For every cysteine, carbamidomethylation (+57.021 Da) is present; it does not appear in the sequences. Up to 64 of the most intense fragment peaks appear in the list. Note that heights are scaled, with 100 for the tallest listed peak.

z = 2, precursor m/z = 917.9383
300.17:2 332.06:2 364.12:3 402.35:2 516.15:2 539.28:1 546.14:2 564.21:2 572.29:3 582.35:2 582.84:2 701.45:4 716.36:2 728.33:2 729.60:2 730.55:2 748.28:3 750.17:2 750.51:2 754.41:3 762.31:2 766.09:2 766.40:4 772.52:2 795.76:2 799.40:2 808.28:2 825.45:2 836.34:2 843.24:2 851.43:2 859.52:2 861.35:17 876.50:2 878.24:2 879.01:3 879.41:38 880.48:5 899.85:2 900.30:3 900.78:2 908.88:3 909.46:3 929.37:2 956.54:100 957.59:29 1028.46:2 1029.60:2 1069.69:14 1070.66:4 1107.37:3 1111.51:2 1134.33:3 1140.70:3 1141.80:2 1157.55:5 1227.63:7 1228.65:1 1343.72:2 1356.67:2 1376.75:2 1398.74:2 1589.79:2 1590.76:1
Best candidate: YEADESALPSAELGGAVR [0.99]
Modified residues: none | Error: -6.8 ppm | Matched intensity: 76% | Bonds covered: 12 of 17 | From protein: START domain-containing protein (AB1Y20_004671, A0AB34IZF8) | Position in protein: 45-62 | Residues whose order the peaks leave open: Y1-A3, G15-R18
Fragment assignments: 956.54: y(10); 879.41: b(8); 957.59: y(10) iso1; 861.35: b(8)-H2O; 1069.69: y(11); 1227.63: y(13); 880.48: b(8) iso1; 1070.66: y(11) iso1; 701.45: y(7); 766.40: b(7); 1140.70: y(12); 908.88: precursor-H2O++; 364.12: b(3); 572.29: y(6); 1134.33: b(11); 754.41: y(8)-H2O; 748.28: b(7)-H2O; 402.35: y(4); 1376.75: b(13); 1141.80: y(12) iso1; 859.52: y(9); 1356.67: y(14); 772.52: y(8); 851.43: a(8); 1228.65: y(13) iso1

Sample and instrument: Biological source: Prymnesium parvum. Conditions of this sample: strain: 12B1; material: lyophilized cell pellet; extract: tryptic peptides (urea/SDS lysate). The digest was prepared with trypsin. For these measurements the instrument was Orbitrap Fusion and fragmentation was done by CID. Fragments were measured at unit resolution, so match them within 0.5 m/z.